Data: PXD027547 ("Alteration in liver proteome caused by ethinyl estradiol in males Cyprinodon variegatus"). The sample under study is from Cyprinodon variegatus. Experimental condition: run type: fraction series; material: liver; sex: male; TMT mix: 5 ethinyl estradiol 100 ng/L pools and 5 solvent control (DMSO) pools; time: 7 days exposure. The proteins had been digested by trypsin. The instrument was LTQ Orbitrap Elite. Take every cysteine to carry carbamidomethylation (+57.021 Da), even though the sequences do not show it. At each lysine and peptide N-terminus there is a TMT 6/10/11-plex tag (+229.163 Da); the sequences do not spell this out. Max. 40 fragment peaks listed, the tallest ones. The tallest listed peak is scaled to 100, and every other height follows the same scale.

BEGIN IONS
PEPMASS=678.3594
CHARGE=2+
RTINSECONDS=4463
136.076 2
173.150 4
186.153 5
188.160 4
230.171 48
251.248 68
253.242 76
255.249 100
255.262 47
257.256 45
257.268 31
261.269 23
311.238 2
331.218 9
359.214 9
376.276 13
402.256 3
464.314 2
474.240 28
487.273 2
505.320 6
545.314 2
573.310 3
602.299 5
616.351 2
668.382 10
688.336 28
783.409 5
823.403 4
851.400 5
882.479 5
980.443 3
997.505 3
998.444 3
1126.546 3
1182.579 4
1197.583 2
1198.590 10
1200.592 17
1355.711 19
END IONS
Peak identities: {"cleaved tag": 230.171, "b2": 474.240, "b4": 688.336, "prec": 1355.711, "y1": 376.276, "y3": 668.382, "a1": 331.218, "b1": 359.214, "y2": 505.320, "y4": 783.409, "b5": 851.400, "y5": 882.479, "a5": 823.403, "b3": 573.310, "b6": 980.443, "y6": 997.505, "a3": 545.314, "Imm-Y": 136.076}
Proposed peptide: EDVDYEK
Certainty: near certain, 99%
Could also be: none
From protein: 4-hydroxy-2-oxoglutarate aldolase, mitochondrial (A0A3Q2CAN0)
Protein positions: 52-58
Organism: Cyprinodon variegatus
Observed mass: 1354.704 Da